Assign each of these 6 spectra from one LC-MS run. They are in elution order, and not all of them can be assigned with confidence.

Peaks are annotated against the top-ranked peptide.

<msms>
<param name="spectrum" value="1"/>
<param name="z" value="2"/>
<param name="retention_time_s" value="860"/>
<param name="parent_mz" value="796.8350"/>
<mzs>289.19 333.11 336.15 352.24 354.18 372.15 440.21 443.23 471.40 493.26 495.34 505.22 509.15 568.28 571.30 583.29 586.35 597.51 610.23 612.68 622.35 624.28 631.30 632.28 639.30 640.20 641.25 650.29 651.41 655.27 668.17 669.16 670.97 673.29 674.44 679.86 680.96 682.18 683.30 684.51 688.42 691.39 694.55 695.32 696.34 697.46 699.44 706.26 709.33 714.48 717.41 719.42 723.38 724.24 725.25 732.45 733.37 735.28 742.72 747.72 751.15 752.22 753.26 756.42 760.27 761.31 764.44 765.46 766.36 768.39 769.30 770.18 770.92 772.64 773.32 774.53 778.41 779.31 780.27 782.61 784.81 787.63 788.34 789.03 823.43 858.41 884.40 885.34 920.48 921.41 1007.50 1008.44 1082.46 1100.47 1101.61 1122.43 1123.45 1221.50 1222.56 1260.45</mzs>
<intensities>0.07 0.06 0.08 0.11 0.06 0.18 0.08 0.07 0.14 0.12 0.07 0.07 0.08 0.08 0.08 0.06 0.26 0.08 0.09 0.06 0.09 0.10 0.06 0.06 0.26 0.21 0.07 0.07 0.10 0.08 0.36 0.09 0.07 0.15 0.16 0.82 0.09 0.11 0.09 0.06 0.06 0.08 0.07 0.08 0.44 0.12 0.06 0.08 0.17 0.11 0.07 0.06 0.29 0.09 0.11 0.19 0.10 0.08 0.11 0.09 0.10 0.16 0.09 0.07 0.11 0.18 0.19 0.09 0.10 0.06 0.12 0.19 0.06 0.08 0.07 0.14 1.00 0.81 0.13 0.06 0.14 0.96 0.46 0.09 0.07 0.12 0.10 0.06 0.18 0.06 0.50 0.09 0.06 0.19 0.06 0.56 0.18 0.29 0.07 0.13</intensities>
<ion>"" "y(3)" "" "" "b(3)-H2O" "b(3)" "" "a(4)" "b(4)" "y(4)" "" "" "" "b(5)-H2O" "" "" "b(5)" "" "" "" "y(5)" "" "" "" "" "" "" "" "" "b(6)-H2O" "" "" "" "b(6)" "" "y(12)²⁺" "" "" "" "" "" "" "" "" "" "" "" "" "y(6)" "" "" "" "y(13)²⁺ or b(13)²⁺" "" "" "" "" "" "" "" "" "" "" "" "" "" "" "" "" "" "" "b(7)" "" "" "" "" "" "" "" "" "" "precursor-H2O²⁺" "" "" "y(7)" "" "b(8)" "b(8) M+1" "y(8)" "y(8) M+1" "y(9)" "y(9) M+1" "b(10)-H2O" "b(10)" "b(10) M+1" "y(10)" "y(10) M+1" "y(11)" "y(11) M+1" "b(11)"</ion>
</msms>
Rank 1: FSHVDSPNSEC(cam)KGE
ID confidence: near certain, 99%

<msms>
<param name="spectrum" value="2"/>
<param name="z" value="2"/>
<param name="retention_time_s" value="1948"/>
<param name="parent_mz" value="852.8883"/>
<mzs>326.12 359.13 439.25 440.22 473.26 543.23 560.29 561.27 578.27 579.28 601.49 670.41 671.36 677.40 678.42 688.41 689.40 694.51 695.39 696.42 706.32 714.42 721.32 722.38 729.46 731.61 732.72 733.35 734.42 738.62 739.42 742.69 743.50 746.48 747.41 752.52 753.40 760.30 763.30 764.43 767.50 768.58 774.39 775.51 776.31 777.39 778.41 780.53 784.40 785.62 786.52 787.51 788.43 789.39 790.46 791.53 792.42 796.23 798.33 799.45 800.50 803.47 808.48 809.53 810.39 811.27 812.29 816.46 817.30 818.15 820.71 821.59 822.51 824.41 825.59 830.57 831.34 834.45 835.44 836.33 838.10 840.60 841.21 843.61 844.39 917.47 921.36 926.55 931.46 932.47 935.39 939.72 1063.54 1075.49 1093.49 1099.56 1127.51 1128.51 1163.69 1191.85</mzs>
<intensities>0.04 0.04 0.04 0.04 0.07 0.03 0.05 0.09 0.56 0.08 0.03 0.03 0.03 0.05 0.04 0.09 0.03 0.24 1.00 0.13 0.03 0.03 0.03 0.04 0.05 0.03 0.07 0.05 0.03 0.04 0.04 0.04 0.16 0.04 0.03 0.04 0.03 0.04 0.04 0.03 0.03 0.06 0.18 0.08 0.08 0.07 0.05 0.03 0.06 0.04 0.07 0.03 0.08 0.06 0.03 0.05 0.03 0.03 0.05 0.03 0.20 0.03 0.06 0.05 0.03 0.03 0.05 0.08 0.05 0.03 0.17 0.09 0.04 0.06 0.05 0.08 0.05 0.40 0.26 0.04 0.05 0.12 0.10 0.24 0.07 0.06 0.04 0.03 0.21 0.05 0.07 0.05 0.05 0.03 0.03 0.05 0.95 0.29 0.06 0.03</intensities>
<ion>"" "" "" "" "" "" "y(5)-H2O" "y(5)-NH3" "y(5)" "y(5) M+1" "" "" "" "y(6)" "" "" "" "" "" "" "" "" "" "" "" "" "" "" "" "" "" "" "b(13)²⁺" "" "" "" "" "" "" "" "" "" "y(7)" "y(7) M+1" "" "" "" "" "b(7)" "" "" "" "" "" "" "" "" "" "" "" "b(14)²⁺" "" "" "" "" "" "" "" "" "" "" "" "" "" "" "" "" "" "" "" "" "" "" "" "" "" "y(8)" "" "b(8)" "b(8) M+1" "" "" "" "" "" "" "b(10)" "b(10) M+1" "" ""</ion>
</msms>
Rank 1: LPHSEGYM(ox)PVPNFNS
ID confidence: near certain, 99%

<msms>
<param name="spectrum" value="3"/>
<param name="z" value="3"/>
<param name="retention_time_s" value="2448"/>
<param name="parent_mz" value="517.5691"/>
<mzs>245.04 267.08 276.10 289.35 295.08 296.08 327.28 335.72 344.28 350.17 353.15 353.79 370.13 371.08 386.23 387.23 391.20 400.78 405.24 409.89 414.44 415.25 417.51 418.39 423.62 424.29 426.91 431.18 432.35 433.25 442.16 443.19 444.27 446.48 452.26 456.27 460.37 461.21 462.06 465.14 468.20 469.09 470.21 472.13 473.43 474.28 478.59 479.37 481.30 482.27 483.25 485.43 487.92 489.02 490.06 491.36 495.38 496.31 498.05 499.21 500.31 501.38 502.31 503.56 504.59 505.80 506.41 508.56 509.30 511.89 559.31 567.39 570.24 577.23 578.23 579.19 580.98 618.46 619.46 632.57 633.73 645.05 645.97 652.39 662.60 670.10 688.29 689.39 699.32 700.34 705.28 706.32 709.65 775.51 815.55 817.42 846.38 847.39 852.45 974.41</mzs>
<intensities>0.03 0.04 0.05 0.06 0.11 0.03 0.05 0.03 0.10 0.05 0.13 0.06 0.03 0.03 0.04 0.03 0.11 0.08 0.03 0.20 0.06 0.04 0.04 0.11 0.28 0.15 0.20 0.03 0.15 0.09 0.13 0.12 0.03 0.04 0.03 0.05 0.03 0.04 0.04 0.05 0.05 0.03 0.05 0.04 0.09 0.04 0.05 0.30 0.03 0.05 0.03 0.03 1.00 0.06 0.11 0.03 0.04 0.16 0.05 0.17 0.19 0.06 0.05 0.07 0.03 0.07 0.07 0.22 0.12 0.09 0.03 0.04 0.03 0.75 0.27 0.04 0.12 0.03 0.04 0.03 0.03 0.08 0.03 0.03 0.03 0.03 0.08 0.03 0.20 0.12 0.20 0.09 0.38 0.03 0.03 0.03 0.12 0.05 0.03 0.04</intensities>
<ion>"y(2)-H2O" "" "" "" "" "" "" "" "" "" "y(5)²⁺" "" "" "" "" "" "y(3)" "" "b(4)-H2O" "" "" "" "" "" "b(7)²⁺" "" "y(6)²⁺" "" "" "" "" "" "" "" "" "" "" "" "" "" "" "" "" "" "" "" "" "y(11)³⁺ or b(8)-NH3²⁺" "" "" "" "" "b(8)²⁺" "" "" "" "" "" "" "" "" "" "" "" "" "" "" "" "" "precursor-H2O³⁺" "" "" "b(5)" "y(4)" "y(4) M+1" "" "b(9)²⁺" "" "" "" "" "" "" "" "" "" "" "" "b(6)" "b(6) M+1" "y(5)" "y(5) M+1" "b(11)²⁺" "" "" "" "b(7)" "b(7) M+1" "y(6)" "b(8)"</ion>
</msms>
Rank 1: DIHGFEFQWKED
ID confidence: near certain, 99%

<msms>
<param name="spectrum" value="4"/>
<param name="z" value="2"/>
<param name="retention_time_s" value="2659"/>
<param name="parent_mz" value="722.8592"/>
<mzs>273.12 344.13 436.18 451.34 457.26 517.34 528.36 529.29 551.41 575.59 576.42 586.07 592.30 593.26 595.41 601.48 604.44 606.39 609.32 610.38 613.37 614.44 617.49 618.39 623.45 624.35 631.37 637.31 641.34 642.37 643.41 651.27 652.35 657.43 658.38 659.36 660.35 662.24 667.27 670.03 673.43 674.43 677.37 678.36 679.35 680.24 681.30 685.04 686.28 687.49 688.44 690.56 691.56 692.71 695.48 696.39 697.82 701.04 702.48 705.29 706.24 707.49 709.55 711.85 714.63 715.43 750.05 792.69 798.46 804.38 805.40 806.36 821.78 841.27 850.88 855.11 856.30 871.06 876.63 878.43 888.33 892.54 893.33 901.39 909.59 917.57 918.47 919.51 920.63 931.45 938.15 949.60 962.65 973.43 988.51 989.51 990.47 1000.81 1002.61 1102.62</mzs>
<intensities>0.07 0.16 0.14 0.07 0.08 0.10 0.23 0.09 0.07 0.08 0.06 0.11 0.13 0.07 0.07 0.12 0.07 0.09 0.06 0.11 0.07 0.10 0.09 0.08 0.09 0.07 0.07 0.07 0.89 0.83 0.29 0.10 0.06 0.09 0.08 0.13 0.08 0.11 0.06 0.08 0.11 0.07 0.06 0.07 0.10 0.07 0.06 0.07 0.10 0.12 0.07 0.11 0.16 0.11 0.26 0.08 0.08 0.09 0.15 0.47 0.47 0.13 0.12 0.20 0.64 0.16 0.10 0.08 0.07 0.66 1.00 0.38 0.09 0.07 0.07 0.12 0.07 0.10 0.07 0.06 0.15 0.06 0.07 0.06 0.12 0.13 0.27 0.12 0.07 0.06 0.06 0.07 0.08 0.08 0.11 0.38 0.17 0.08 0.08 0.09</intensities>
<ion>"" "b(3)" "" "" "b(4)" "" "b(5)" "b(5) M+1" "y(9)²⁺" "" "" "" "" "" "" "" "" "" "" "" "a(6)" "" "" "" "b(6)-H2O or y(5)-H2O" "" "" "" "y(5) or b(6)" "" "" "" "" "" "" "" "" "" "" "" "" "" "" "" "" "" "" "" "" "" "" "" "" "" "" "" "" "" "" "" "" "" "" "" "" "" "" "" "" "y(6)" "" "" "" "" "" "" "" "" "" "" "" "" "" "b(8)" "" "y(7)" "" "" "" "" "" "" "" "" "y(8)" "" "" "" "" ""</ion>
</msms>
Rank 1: DDIIALYPQLM(ox)H
ID confidence: very likely, 95%

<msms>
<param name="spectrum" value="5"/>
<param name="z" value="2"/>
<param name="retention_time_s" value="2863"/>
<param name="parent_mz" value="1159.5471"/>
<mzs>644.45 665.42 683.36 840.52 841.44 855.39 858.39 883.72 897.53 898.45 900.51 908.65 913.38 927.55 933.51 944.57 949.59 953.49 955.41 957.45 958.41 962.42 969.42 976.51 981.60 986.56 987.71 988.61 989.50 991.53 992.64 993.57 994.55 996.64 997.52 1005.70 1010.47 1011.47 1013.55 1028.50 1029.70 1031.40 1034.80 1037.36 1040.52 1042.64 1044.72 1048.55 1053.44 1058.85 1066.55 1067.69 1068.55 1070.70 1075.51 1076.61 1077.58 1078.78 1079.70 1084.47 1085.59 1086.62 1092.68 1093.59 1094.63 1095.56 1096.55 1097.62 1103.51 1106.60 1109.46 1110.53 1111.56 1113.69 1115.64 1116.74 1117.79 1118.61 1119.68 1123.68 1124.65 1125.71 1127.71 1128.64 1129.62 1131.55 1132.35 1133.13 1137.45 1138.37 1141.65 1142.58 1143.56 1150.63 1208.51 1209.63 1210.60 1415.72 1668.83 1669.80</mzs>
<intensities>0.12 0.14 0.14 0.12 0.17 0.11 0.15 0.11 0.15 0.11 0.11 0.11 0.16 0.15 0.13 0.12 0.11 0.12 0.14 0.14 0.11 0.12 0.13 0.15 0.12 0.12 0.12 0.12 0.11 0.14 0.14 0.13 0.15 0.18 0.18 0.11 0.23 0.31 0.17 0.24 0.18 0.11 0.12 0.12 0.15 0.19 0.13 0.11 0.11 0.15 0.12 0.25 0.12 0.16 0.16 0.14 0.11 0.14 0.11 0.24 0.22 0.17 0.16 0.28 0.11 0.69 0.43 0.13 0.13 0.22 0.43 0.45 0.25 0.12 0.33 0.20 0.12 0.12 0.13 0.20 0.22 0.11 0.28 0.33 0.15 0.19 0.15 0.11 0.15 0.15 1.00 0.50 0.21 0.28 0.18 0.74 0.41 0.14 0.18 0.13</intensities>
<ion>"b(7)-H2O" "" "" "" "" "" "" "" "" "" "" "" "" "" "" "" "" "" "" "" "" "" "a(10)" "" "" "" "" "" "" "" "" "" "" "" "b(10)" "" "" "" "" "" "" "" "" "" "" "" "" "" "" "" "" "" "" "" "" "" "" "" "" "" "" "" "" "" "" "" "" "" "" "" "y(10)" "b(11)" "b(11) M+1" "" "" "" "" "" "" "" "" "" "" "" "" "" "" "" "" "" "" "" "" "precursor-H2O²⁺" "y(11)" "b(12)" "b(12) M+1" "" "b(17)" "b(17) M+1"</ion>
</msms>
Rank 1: APLHSVGYTALVGSDAESWGWD
ID confidence: likely, 75%

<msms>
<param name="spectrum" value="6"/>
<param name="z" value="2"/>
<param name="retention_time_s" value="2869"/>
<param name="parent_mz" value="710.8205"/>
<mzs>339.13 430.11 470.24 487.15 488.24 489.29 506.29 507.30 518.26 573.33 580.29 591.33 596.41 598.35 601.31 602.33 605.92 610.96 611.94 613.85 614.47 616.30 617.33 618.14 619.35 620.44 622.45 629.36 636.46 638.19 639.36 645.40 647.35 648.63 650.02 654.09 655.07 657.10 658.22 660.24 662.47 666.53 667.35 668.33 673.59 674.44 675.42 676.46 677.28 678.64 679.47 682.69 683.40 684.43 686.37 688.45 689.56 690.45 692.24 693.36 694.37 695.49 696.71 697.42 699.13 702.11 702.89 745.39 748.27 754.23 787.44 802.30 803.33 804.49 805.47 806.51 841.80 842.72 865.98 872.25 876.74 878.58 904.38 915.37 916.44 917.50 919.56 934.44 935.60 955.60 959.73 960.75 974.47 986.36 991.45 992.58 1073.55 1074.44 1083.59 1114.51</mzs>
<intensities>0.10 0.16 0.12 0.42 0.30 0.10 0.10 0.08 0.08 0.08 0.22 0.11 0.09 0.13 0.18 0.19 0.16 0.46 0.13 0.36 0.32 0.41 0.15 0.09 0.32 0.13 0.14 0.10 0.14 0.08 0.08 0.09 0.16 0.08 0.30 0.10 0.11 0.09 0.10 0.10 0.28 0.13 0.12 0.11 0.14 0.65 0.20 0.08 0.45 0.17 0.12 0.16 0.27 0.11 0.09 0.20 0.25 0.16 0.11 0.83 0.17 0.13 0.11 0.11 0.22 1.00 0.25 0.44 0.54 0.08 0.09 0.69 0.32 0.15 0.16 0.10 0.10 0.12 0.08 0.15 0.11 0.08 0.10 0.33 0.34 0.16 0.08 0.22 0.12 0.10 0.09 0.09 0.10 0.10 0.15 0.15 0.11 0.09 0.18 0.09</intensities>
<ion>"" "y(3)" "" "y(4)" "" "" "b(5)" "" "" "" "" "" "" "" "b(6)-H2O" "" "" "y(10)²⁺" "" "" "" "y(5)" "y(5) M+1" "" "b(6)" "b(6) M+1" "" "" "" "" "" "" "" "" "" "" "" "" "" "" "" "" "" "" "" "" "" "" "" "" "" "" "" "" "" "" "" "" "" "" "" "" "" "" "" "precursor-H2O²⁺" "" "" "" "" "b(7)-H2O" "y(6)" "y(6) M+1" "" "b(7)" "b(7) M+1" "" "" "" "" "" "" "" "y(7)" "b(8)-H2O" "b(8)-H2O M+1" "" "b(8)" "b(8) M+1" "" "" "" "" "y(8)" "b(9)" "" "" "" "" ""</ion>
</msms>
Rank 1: SIFSAIWEGNC(cam)H
ID confidence: near certain, 99%

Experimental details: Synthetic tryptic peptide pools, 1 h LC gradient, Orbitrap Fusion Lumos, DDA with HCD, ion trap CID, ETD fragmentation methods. Sample conditions: run type: standard; material: synthetic tryptic peptide pool. The fragments were produced by CID. MS2 resolution: low (0.5 m/z tolerance). The peptides are synthetic standards.